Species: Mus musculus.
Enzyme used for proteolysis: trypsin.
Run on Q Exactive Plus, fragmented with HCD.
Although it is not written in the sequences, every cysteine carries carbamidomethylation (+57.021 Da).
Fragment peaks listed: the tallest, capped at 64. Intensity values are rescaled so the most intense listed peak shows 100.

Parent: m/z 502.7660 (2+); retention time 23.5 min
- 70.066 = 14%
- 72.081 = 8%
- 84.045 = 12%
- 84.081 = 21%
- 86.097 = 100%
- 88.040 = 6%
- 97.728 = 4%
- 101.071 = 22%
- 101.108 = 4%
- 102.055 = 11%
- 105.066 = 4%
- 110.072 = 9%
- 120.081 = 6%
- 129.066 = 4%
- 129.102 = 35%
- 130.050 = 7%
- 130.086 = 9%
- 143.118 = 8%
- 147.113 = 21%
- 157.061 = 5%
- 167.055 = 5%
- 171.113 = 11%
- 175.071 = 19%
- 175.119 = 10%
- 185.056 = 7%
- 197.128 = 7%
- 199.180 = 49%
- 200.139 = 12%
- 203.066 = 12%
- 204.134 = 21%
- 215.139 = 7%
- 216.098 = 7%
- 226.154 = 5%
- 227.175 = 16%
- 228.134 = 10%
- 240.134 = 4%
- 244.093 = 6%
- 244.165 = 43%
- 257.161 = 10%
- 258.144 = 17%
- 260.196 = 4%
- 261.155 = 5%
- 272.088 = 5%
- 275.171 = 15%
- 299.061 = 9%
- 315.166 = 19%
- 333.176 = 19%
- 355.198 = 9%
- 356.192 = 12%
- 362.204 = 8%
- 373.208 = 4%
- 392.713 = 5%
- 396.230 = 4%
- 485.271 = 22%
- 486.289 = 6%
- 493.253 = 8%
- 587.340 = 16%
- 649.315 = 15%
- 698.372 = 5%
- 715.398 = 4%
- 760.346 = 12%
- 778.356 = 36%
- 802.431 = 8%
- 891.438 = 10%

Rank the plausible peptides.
{"ILEGTETNK": "secure"}

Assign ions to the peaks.
84.05 -> E-H2O immonium, 84.08 -> K-NH3 immonium, 86.10 -> L/I immonium, 101.11 -> K immonium, 102.06 -> E immonium, 129.10 -> y1-H2O, 130.09 -> y1-NH3, 147.11 -> y1, 199.18 -> a2, 227.18 -> b2, 261.16 -> y2, 362.20 -> y3, 649.32 -> y6, 760.35 -> y7-H2O, 778.36 -> y7, 891.44 -> y8
Another precursor seems to contribute: DSSQTLEPK, 2+, precursor 502.75. Ions: 203.07 -> b2, 244.17 -> y2, 373.21 -> y3, 486.29 -> y4, 587.34 -> y5, 715.40 -> y6, 802.43 -> y7